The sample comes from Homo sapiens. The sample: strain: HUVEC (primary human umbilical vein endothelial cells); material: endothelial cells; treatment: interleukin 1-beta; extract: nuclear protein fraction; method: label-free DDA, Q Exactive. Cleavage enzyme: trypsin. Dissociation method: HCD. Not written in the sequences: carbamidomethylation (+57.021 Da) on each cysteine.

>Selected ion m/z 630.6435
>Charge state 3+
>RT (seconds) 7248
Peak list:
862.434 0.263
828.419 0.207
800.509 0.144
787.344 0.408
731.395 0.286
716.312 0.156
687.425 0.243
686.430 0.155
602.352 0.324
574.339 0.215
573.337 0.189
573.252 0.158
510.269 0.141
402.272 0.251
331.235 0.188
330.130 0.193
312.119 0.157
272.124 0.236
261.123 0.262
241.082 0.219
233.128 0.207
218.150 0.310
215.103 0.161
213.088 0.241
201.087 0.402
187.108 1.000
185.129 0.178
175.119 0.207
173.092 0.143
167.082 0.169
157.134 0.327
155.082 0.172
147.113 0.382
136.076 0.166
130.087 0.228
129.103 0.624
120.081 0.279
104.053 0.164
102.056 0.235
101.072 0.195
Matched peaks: 101.072 Imm-Q | 102.056 Imm-E | 104.053 Imm-M | 129.103 y1-H2O | 130.087 y1-NH3 | 147.113 y1 | 157.134 int. AL-CO | 173.092 int. EA-CO | 185.129 int. AL | 187.108 a2 | 201.087 int. EA | 215.103 b2 | 218.150 y2 | 272.124 int. AEA | 312.119 b3-H2O | 330.130 b3 | 331.235 y3 | 402.272 y4 | 602.352 y6 | 716.312 b6 | 731.395 y7 | 787.344 b7 | 862.434 y8
Assignment: DVDKEEALQMEAEALAK, probability 0.99
Mass error: -0.1 ppm
Bonds covered: 11 of 16
Protein: Phosphatidylinositol 4-phosphate 3-kinase C2 domain-containing subunit alpha (PIK3C2A, O00443)
Species: Homo sapiens
Measured neutral mass: 1888.909 Da
Order taken from the database: D1-V2, K4-E6, L8-Q9, A12-E13